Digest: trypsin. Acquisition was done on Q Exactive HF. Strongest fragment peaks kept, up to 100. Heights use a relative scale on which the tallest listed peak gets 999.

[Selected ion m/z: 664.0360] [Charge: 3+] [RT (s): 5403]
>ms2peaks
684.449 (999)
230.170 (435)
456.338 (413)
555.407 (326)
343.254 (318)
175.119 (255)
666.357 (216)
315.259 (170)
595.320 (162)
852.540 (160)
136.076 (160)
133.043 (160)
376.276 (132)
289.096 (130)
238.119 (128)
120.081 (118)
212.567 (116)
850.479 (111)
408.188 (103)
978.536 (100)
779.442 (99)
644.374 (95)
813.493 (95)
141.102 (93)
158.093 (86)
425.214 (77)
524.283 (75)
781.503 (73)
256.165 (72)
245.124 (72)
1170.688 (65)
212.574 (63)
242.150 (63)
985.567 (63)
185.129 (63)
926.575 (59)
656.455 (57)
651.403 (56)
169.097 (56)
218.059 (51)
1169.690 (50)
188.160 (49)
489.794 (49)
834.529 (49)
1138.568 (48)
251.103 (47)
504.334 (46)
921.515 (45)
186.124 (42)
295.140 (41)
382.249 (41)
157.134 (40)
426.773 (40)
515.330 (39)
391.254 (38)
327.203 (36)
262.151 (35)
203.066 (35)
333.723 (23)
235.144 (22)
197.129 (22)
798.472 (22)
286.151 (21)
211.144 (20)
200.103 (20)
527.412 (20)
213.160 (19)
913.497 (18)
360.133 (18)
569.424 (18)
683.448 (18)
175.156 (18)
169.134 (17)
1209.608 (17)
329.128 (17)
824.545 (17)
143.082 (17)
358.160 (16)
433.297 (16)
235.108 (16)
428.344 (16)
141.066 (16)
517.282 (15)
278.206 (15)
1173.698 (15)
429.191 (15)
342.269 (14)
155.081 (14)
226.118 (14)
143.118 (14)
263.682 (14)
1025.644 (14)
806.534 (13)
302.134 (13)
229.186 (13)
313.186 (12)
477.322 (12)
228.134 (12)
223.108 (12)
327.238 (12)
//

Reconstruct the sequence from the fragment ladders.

Since the precursor at m/z 664.0360 has charge 3+, its neutral mass is 1989.086 Da.

y ions, from the C-terminus, starting at water plus a proton (19.018):
y1 175.119: +156.101 = R
y2 262.151: +87.032 = S
y3 425.214: +163.063 = Y
y4 524.283: +99.069 = V
y5 595.320: +71.037 = A
y6 666.357: +71.037 = A
y7 779.442: +113.085 = L/I
y8 850.479: +71.037 = A
y9 921.515: +71.036 = A
y10 978.536: +57.021 = G
y11 1138.568: +160.032 = C(+57.02)
y12 1209.608: +71.040 = A
Remainder from the last y ion to MH+: 780.49 = a stretch of undetermined residues

b series read N-terminus first; origin at a proton (1.007):
b1 343.254: +342.247 = L/I with the terminal +229.16
b2 456.338: +113.084 = L/I
b3 555.407: +99.069 = V
b4 684.449: +129.042 = E
b5 781.503: +97.054 = P
b6 852.540: +71.037 = A

With a calculated mass of 1989.092 Da, (+229.16)-ILVEPAC(+57.02)GAALAAVYSR is the matched peptide. The masses do not tell L from I, so that choice is not read from the ladders.

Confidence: very strong
Fragment matches: 175.119 [y1], 262.151 [y2], 425.214 [y3], 524.283 [y4], 595.320 [y5], 666.357 [y6], 779.442 [y7], 850.479 [y8], 921.515 [y9], 978.536 [y10], 1138.568 [y11], 1209.608 [y12], 343.254 [b1], 456.338 [b2], 555.407 [b3], 684.449 [b4], 781.503 [b5], 852.540 [b6], 158.093 [y1-NH3], 245.124 [y2-NH3], 408.188 [y3-NH3], 834.529 [b6-H2O], 315.259 [a1], 428.344 [a2], 527.412 [a3], 656.455 [a4], 824.545 [a6], 141.102 [PA-CO internal], 143.082 [AA internal], 157.134 [AL-CO internal], 169.097 [PA internal], 185.129 [AL internal], 200.103 [GAA internal], 213.160 [LV internal], 218.059 [C(+57.02)G internal], 223.108 [YS-CO internal], 242.150 [AAV internal], 251.103 [YS internal], 256.165 [AAL internal], 289.096 [AC(+57.02)G internal], 313.186 [GAAL internal], 327.203 [AALA internal], 329.128 [PAC(+57.02) internal], 360.133 [AC(+57.02)GA internal], 133.043 [Imm-C(cam)], 136.076 [Imm-Y], 230.170 [intact tag]
Apparently also in the isolation window: (+229.16)-IILDELVQR [z=2] - 515.330 [y4], 569.424 [b3], 644.374 [y5], 813.493 [b5], 926.575 [b6], 985.567 [y8], 1025.644 [b7]